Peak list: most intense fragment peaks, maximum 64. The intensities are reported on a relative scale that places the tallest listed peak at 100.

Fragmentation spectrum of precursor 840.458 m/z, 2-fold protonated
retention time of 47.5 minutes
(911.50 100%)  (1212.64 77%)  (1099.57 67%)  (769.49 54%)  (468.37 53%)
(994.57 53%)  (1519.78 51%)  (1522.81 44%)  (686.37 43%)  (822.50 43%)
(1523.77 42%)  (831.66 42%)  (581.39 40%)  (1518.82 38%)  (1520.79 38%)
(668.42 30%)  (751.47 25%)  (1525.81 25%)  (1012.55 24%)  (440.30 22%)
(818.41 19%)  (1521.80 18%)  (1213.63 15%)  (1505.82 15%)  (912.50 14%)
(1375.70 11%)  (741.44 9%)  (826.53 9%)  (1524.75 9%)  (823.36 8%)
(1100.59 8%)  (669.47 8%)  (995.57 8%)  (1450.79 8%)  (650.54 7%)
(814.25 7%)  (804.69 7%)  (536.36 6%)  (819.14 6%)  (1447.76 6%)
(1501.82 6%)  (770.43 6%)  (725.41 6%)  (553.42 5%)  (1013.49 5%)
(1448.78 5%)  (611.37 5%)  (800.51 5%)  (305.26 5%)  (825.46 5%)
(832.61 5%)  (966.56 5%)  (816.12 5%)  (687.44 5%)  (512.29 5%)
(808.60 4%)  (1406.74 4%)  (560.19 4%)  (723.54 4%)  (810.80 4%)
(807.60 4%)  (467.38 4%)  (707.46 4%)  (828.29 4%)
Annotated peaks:
y6: 686.37
y8: 911.50
y9: 1012.55
y10: 1099.57
y11: 1212.64
b1: 468.37
b2: 581.39
b3: 668.42
b4: 769.49
b6: 994.57
b10: 1406.74
b11: 1505.82
b3-H2O: 650.54
b4-H2O: 751.47
a1: 440.30
a2: 553.42
a4: 741.44
a6: 966.56
precursor-H2O^2+: 831.66
b3 isotope: 669.47
y6 isotope: 687.44
b4 isotope: 770.43
y8 isotope: 912.50
y9 isotope: 1013.49
y10 isotope: 1100.59
y11 isotope: 1213.63
ID: (+304.21)-YLSTPQPSNNVR
Estimated probability: 0.99
Modifications: a TMTpro tag on the N-terminus; Elemental formula: C67[13C]7H119N19[15N]2O23; Theoretical neutral mass: 1678.8963 Da; Matched intensity: 60%; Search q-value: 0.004; Measured neutral mass: 1678.901 Da

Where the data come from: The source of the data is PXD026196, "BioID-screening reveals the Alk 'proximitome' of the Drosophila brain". Taxonomy: Drosophila melanogaster. Sample details: material: larval brain; extract: streptavidin pull-down of biotinylated proteins. Cleaved with trypsin. Acquisition: CID on Orbitrap Fusion Lumos. MS2 resolution: low (0.5 m/z tolerance).